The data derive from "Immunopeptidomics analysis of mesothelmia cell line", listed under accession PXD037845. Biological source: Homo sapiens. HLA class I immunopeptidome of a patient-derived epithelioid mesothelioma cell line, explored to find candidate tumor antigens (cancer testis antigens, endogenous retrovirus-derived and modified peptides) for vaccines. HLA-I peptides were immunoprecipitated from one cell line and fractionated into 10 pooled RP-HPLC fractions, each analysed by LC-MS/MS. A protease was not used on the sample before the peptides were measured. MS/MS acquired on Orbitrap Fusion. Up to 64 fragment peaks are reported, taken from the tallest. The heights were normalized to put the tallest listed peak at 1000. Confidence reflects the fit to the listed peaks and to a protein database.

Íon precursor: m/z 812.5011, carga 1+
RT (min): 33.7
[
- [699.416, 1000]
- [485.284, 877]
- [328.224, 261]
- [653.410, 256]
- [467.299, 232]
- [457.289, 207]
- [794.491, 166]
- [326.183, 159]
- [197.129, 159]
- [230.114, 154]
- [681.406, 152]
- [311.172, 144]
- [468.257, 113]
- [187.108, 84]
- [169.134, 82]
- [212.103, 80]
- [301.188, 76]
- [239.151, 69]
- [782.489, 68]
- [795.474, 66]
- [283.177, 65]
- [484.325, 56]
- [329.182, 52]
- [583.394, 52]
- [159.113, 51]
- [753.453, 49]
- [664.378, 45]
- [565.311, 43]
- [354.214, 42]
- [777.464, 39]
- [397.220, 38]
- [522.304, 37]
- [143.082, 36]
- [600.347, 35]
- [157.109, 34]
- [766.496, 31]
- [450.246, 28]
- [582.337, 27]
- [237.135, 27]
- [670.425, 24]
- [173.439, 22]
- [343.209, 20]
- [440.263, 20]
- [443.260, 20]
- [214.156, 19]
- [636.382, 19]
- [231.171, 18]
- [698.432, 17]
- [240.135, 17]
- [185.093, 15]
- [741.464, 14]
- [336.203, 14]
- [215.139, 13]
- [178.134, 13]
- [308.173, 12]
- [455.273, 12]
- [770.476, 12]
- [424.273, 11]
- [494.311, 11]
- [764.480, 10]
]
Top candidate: AASVRPVL - 99%
Modifications: none; Chemical formula: C36H65N11O10; Mass error: +2.8 ppm; Explained intensity: 63%; Bond coverage: 7 of 7; Species: Homo sapiens; Measured neutral mass: 811.494 Da
Interpreted peaks:
* 485.284 = b5
* 328.224 = y3
* 653.410 = a7
* 467.299 = y4-NH3
* 457.289 = a5
* 794.491 = precursor-H2O
* 197.129 = internal PV
* 230.114 = b3
* 681.406 = b7
* 311.172 = b4-H2O
* 468.257 = b5-NH3
* 187.108 = internal SV
* 169.134 = internal PV-CO
* 301.188 = a4
* 795.474 = precursor-NH3
* 484.325 = y4
* 329.182 = b4
* 583.394 = y5
* 159.113 = internal SV-CO
* 664.378 = b7-NH3
* 565.311 = b6-NH3
* 143.082 = b2
* 582.337 = b6
* 670.425 = y6
* 343.209 = internal SVR
* 440.263 = internal SVRP
* 231.171 = y2
* 741.464 = y7